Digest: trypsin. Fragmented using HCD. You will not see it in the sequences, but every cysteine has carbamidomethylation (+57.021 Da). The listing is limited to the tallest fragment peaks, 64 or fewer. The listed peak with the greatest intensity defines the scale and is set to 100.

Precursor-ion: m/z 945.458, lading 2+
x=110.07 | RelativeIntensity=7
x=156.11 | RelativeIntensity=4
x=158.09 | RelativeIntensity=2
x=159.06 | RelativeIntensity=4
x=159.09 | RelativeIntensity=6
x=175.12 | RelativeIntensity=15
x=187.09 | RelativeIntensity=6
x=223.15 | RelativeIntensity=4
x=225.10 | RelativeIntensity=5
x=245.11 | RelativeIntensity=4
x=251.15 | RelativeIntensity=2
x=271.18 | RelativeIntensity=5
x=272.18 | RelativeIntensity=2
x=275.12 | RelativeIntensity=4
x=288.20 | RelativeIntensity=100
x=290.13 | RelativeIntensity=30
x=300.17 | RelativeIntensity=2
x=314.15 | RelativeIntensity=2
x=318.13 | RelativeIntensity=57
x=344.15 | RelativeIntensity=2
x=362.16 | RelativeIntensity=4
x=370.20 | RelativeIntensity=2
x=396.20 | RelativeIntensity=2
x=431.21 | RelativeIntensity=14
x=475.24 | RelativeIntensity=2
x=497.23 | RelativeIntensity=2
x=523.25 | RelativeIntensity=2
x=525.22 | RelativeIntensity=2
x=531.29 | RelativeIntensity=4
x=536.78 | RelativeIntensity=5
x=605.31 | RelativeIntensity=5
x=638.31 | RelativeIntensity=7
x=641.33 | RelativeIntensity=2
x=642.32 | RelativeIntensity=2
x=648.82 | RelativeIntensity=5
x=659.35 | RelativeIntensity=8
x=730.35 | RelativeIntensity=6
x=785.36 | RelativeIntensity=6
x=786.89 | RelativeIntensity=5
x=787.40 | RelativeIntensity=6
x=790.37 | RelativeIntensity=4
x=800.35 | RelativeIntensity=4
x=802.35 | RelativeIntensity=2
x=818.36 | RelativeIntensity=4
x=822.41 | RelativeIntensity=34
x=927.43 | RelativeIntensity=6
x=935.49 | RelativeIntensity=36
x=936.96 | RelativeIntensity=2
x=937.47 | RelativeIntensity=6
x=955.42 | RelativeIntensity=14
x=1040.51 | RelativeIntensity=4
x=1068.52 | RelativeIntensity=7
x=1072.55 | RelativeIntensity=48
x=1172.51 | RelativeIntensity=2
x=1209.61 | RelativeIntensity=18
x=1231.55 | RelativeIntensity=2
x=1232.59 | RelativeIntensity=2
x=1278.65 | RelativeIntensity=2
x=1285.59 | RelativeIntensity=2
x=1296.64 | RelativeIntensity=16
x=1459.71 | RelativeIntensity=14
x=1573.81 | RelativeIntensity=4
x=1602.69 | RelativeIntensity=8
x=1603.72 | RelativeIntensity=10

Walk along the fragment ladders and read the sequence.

Converting the precursor at m/z 945.458 (2+) to neutral mass gives 1888.901 Da.

Stepping through the y ions from the C-terminus, beginning from water plus a proton (19.018):
y1 175.12: +156.10 = R
y2 288.20: +113.08 = L/I
y4 531.29: +243.09 = maybe D + Q, or E + N, or G + W; order not shown
y5 659.35: +128.06 = Q
y6 822.41: +163.06 = Y
y7 935.49: +113.08 = L/I
y8 1072.55: +137.06 = H
y9 1209.61: +137.06 = H
y10 1296.64: +87.03 = S
y11 1459.71: +163.07 = Y
MH+ exceeds the last y ion by 430.20, corresponding to an unread stretch

b series, N-terminal end first, starting from the mass of a proton (1.007):
b2 318.13: +317.12 = maybe M + W; order not shown
b3 431.21: +113.08 = L/I
b? 818.36: +387.15 = an unread stretch
b? 955.42: +137.06 = H
b? 1068.52: +113.10 = L/I

Sequence with mass gaps: <317.12>LYSHHLYQ<243.09>LR. Leu and Ile weigh the same, so both are written L.

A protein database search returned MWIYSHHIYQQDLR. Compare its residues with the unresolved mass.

317.12 = MW (calculated 317.120)
243.09 = QD (calculated 243.086)
Whole peptide: calculated 1888.904 Da, measured 1888.901.

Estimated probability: 99%
Peaks accounted for: 288.20 (y2), 318.13 (b2), 1072.55 (y8), 935.49 (y7), 822.41 (y6), 290.13 (a2), 1209.61 (y9), 1296.64 (y10), 175.12 (y1), 955.42 (b7), 1459.71 (y11), 431.21 (b3), 659.35 (y5), 110.07 (immonium H), 1068.52 (b8), 927.43 (a7), 787.40 (y12++ isotope), 159.09 (immonium W), 730.35 (y11++), 271.18 (y2-NH3), 605.31 (y9++), 648.82 (y10++), 536.78 (y8++), 786.89 (y12++), 225.10 (internal SH), 1040.51 (a8), 790.37 (a6), 223.15 (internal HI-CO), 818.36 (b6), 275.12 (internal HH), 531.29 (y4), 800.35 (b6-H2O), 362.16 (internal SHH), 344.15 (internal SHH-H2O), 272.18 (internal WI-CO), 525.22 (internal YSHH), 158.09 (y1-NH3), 251.15 (internal HI), 641.33 (y5-H2O), 642.32 (y5-NH3), 300.17 (internal WI), 475.24 (internal SHHI)